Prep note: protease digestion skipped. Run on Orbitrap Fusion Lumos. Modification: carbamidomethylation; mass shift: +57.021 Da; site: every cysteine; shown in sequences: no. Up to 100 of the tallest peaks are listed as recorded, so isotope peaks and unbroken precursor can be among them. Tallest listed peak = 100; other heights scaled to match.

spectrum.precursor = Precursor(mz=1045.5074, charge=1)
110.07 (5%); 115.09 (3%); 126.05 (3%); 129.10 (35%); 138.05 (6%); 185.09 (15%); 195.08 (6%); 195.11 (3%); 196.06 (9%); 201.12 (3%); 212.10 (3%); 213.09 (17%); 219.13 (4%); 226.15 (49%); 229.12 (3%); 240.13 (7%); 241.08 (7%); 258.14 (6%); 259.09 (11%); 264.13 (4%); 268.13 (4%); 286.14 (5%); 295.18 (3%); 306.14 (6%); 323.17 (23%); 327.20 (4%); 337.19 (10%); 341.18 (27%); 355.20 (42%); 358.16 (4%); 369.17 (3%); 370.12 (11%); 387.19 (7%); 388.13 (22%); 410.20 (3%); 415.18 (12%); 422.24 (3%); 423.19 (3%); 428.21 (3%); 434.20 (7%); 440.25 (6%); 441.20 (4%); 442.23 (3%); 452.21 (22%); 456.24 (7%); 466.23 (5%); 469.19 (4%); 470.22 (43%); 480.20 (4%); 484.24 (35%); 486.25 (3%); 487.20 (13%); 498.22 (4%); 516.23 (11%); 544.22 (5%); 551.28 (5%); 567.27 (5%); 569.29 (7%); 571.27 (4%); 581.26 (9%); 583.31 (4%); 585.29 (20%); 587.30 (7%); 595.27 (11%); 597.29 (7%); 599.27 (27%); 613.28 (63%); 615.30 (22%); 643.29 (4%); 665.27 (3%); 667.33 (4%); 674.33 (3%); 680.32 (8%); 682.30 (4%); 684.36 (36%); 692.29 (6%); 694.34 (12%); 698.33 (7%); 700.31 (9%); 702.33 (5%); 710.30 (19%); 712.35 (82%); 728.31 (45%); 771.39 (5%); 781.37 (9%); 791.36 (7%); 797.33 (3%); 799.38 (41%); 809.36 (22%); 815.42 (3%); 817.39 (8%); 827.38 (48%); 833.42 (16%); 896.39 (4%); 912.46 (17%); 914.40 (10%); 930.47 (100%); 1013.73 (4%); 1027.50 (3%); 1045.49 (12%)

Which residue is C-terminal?
Leucine or isoleucine (L/I)

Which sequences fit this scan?
#1 DPKEEEVSL - 99%

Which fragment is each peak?
219.13: y2
833.42: y7
930.47: y8
213.09: b2
341.18: b3
470.22: b4
599.27: b5
728.31: b6
827.38: b7
914.40: b8
201.12: y2-H2O
815.42: y7-H2O
912.46: y8-H2O
452.21: b4-H2O
581.26: b5-H2O
710.30: b6-H2O
809.36: b7-H2O
896.39: b8-H2O
185.09: a2
442.23: a4
571.27: a5
700.31: a6
799.38: a7
1027.50: parent-H2O
1045.49: parent
337.19: PKE-H2O internal
355.20: PKE internal
358.16: EEV internal
369.17: KEE-H2O internal
370.12: EEE-H2O internal
387.19: KEE internal
388.13: EEE internal
484.24: PKEE internal
487.20: EEEV internal
516.23: KEEE internal
613.28: PKEEE internal
712.35: PKEEEV internal

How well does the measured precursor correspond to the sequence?
Taking 1045.5048 as the calculated m/z, the error equals +2.5 ppm.